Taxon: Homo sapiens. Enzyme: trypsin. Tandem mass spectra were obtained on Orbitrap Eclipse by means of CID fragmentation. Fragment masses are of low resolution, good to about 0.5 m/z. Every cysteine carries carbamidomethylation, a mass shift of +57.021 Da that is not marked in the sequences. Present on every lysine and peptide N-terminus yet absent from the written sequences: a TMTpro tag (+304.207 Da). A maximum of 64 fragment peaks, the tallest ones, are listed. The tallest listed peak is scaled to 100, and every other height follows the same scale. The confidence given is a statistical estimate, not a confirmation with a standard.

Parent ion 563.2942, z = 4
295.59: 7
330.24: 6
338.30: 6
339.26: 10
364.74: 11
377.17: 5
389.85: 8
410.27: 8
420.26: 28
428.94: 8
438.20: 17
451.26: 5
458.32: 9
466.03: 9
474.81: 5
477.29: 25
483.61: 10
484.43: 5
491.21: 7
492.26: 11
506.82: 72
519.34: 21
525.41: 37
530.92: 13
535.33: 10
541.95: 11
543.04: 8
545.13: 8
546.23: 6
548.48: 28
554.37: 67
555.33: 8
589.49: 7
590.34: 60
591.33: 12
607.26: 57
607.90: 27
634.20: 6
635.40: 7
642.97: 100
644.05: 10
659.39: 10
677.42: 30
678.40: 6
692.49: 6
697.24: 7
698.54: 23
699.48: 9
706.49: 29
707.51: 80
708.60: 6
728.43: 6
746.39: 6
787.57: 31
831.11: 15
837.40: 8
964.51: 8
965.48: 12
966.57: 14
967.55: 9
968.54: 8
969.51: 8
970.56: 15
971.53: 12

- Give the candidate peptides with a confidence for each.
  DGISCEASNPHGNKR
P(correct): 0.99

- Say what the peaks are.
  389.85 [y4++], 420.26 [b1], 458.32 [y5++], 477.29 [b2], 506.82 [y6++], 519.34 [b7++], 525.41 [y11+++], 589.49 [y2-H2O], 590.34 [b3], 591.33 [b3 isotope], 607.26 [y8++ or y2], 642.97 [y9++], 659.39 [b4-H2O or b10-H2O++], 677.42 [b4], 678.40 [b4 isotope], 698.54 [y10-H2O++], 707.51 [y10++], 787.57 [y11++], 831.11 [y12++], 837.40 [b5], 966.57 [b6], 967.55 [b6 isotope]

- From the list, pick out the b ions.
  b1, b2, b3, b4, b5, b6 and b7.

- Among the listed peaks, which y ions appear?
  y4, y5, y6, y9, y10, y11 and y12.

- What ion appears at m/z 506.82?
  m/z 506.82 is assigned as y6++, that is, the last 6 residues (PHGNKR), charge 2+.

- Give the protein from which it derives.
  Basal cell adhesion molecule (BCAM, P50895), residues 518 to 532.